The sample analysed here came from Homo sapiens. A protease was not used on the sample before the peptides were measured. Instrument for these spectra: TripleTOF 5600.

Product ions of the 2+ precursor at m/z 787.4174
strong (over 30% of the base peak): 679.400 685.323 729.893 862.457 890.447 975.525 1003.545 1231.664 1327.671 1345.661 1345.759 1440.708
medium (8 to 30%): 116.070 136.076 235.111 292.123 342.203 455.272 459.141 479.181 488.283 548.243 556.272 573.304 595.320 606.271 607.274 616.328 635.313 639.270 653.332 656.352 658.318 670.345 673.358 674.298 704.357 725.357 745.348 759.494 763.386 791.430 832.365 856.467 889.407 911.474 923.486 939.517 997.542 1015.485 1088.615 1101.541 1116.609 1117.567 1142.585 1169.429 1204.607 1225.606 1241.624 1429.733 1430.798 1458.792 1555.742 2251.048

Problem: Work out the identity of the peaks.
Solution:
| m/z | ion |
|---|---|
| 1003.545 | b9+ |
| 1231.664 | b11+ |
| 890.447 | b8+ |
| 1345.661 | b12+ |
| 862.457 | a8+ |
| 729.893 | b13++ |
| 1327.671 | b12-H2O+ |
| 1116.609 | b10+ |
| 673.358 | b12++ |
| 1458.792 | b13+ |
| 116.070 | y1+ |
| 704.357 | b6+ |
| 235.111 | b2+ |
| 548.243 | b5+ |
| 342.203 | internal-ILD |
| 616.328 | b11++ |

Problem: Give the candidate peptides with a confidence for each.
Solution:
1. FSGQQRSVILDNLP, 0.99

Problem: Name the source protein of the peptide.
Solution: Sortilin-related receptor (SORL1, Q92673), residues 948 to 961.